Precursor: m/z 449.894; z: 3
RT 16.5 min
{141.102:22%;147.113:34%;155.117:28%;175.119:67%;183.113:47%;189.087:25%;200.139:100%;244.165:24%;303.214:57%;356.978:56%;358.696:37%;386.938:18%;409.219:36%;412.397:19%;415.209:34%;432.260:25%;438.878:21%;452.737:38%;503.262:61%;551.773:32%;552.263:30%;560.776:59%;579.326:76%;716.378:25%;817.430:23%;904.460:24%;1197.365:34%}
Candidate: NLDTSTHFEKR (confident)
Modifications: none
Chemical formula: C57H90N18O20
Calculated mass: 1346.6579 Da
Bond coverage: 9 of 10
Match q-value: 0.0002
Order not fixed by the main ion series: N1-L2
Ions assigned: {"200.139": "a2", "579.326": "y4", "175.119": "y1", "503.262": "y8++", "560.776": "y9++", "303.214": "y2", "452.737": "y7++", "358.696": "y5++", "409.219": "y6++", "551.773": "y9-H2O++", "552.263": "y9-NH3++", "432.260": "y3", "189.087": "internal TS", "716.378": "y5", "904.460": "y7", "817.430": "y6"}

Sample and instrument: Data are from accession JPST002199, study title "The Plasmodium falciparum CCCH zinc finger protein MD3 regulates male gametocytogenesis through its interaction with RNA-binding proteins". Experimental condition: organism: Plasmodium falciparum. The digestion used trypsin. How were the ions fragmented? By HCD.